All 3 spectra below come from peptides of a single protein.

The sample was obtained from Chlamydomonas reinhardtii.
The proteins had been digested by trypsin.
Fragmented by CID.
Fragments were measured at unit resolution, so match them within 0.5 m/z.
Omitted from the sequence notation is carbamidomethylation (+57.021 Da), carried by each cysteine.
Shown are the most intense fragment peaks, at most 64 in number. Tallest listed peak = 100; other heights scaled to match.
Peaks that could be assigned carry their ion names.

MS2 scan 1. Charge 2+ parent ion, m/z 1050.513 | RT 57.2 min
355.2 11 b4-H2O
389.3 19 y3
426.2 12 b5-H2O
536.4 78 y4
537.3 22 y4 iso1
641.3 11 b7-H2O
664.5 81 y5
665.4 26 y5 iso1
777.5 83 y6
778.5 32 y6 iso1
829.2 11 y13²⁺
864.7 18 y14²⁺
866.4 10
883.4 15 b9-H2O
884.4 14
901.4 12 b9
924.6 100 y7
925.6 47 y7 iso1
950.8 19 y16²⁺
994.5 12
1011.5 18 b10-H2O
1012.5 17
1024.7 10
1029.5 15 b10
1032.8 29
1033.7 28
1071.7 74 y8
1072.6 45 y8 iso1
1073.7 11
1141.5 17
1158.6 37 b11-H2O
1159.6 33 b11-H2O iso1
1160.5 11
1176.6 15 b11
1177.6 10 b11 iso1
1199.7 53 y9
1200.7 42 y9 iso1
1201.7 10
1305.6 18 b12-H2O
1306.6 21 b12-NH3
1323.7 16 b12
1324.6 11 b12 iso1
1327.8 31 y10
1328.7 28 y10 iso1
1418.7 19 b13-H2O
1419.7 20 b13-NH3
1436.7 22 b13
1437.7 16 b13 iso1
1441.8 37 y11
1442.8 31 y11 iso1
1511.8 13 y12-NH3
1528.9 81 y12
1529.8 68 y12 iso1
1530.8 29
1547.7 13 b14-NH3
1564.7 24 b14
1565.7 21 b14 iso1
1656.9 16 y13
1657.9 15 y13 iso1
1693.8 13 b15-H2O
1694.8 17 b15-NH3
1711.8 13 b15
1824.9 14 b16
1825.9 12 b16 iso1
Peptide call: EAGDAQSNQQFFLQFITR - 0.99

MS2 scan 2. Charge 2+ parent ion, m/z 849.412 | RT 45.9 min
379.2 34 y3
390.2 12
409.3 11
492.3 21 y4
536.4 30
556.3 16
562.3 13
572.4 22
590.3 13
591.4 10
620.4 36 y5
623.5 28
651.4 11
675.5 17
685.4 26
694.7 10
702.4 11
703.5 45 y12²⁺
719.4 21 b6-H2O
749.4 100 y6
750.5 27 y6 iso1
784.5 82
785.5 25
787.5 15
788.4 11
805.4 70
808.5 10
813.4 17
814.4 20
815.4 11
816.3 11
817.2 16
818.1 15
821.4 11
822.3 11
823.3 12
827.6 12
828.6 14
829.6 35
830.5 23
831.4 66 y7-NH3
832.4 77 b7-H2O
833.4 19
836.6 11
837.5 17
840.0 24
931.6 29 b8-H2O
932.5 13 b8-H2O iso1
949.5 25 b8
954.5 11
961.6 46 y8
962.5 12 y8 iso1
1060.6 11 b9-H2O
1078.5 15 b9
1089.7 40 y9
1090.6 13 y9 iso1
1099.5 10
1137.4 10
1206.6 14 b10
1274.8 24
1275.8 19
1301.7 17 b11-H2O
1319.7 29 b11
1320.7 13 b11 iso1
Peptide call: EYTSQQIVEQLGM[Oxidation]R - 0.99

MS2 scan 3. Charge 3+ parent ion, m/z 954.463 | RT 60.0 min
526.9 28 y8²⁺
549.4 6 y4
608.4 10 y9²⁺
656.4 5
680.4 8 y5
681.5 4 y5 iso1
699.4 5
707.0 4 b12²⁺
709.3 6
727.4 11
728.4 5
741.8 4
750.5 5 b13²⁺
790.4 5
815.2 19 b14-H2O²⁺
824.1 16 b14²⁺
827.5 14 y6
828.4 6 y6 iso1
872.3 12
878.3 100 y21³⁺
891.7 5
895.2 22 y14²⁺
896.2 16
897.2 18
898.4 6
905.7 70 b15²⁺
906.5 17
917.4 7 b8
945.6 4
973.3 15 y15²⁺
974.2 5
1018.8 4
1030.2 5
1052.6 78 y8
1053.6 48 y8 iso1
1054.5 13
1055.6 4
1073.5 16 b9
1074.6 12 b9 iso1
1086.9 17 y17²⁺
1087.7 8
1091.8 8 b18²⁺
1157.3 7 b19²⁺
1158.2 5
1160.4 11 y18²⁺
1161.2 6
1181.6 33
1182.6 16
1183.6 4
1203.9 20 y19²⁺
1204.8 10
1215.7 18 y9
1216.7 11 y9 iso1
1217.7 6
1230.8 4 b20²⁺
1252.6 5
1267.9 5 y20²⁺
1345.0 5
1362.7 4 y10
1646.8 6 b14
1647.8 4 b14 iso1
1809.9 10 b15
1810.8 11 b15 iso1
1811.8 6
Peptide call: DDPQSFNLRPELSFYPQFMFNLR - 0.99

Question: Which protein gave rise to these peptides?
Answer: Protein transport protein SEC23 (CHLRE_03g180850v5, A8JH39).

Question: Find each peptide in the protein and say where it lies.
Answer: EYTSQQIVEQLGMR (188-201), EAGDAQSNQQFFLQFITR (470-487), DDPQSFNLRPELSFYPQFMFNLR (565-587).

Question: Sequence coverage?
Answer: Residues covered: 55; residues in the protein: 762; coverage: 7%.